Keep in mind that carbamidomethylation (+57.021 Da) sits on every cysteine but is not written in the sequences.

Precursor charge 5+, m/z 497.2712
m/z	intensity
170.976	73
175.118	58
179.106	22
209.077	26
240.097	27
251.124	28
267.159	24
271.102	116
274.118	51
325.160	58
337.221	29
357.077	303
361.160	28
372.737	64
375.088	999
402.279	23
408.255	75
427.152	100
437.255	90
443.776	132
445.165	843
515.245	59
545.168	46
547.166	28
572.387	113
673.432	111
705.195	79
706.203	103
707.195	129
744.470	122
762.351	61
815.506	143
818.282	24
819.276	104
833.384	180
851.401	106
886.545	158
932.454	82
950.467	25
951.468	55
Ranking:
1. EQASHLGGAVFSGAGNIAAATGLVKR: high
PTMs: none; Matched intensity: 31%; Stretches of unproven order: E1-A9, F11-I17, G22-L23, V24-K25
Marked peaks:
mz,ion
175.118,y1 +R
402.279,y3 +VK
572.387,y5 +GL
673.432,y6 +T
337.221,y6(2+)
744.470,y7 +A
372.737,y7(2+)
815.506,y8 +A
408.255,y8(2+)
886.545,y9 +A
443.776,y9(2+)
851.401,b9
950.467,b10 +V
240.097,b2-H2O
762.351,b8-H2O
833.384,b9-H2O
932.454,b10-H2O

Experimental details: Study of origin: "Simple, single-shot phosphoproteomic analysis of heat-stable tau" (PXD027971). Species in the dataset: Macaca mulatta and Rattus norvegicus. Recorded for this sample: material: dorsolateral prefrontal cortex; time: 7 years of age; age group: young; extract: heat-stable fraction, total lysate (unenriched). Cleavage enzyme: trypsin. Acquired on Q Exactive.